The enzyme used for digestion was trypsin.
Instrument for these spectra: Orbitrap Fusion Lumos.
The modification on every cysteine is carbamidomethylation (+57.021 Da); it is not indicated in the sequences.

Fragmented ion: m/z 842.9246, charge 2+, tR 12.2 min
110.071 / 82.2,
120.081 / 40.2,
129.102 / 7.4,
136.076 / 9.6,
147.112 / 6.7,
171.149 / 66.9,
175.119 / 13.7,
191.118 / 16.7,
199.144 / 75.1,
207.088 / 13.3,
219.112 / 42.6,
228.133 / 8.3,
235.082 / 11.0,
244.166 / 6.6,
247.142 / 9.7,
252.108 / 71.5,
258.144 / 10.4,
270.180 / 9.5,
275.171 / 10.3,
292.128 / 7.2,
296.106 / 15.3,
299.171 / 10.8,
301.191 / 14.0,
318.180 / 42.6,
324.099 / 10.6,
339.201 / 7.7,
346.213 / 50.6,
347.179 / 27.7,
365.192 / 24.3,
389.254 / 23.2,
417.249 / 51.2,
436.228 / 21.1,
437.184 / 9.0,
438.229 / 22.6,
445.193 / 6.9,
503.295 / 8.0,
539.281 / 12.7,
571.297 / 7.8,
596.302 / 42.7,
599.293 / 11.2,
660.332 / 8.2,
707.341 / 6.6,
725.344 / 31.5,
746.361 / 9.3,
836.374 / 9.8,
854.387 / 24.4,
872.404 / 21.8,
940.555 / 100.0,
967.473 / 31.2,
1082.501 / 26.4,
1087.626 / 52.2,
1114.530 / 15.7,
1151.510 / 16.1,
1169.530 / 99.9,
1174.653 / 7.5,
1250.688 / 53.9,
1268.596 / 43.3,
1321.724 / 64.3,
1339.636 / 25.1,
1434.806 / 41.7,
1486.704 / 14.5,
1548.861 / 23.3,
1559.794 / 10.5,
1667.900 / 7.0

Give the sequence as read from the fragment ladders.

The precursor has m/z 842.9246 and charge 2+, which gives a neutral mass of 1683.835 Da.

From the C-terminus, the y series, with water plus one proton (19.018) as its origin:
y1 147.112: +128.094 = K
y2 275.171: +128.059 = Q
y3 438.229: +163.058 = Y
y4 539.281: +101.052 = T
y5 596.302: +57.021 = G
y6 725.344: +129.042 = E
y7 854.387: +129.043 = E
y8 967.473: +113.086 = L/I
y9 1082.501: +115.028 = D
y10 1169.530: +87.029 = S
y11 1268.596: +99.066 = V
y12 1339.636: +71.040 = A
y13 1486.704: +147.068 = F
Final y -> MH+: 198.14 = perhaps V + V

Take a proton (1.007) as the start and read the b series from the N-terminus:
b2 199.144: +198.137 = perhaps V + V
b3 346.213: +147.069 = F
b4 417.249: +71.036 = A

That gives [198.137]FAVSDLEEGTYQK; these steps do not settle the rest. L stands for leucine or isoleucine, which have the same mass.

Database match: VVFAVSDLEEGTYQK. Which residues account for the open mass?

VV weighs 198.137, for the gap of 198.137.
Peptide mass: 1683.836 Da (calculated).

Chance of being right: 0.99
Assigned peaks: 120.08 Imm-F | 129.10 y1-H2O | 136.08 Imm-Y | 147.11 y1 | 171.15 a2 | 191.12 internal FA-CO | 199.14 b2 | 219.11 internal FA | 247.14 internal VF | 258.14 y2-NH3 | 275.17 y2 | 292.13 internal YQ | 318.18 internal VFA | 346.21 b3 | 389.25 a4 | 417.25 b4 | 438.23 y3 | 445.19 internal SDLE | 539.28 y4 | 596.30 y5 | 725.34 y6 | 836.37 y7-H2O | 854.39 y7 | 967.47 y8 | 1082.50 y9 | 1151.51 y10-H2O | 1169.53 y10 | 1268.60 y11 | 1339.64 y12 | 1486.70 y13